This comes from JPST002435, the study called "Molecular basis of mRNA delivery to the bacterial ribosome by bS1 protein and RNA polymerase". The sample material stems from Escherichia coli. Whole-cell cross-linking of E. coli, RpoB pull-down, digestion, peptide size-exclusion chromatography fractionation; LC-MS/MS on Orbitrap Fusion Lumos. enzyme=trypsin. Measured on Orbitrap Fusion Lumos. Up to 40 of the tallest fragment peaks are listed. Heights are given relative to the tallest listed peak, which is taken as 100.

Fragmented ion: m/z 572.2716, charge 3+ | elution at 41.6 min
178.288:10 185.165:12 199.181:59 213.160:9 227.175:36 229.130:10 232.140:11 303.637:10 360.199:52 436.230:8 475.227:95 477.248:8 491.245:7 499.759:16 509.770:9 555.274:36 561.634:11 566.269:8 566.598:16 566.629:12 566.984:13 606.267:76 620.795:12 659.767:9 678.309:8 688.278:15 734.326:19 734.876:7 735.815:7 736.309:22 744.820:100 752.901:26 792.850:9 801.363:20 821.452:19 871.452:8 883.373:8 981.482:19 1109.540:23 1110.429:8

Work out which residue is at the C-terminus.
Arginine, R.

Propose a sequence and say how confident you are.
LLLGHASEC(+57.02)QMDGAGR
Estimated confidence: 99%

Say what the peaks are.
199.181 a2; 227.175 b2; 232.140 y2; 303.637 y6^2+; 360.199 y4; 475.227 y5; 491.245 b9^2+; 555.274 b10^2+; 566.269 precursor-H2O^3+; 566.598 precursor-NH3^3+; 606.267 y6; 620.795 b11^2+; 659.767 y12^2+; 678.309 b12^2+; 688.278 y13^2+; 734.326 y7; 735.815 y14-H2O^2+; 736.309 y14-NH3^2+; 744.820 y14^2+; 792.850 y15-NH3^2+; 801.363 y15^2+; 821.452 b8; 981.482 b9; 1109.540 b10; 1110.429 y10

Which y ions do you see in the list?
y2, y4, y5, y6, y7, y10, y12, y13, y14 and y15.

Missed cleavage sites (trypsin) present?
No.

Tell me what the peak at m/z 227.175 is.
Ion: b2. m/z: 227.175. Corresponds to the first 2 residues (LL), charge 1+.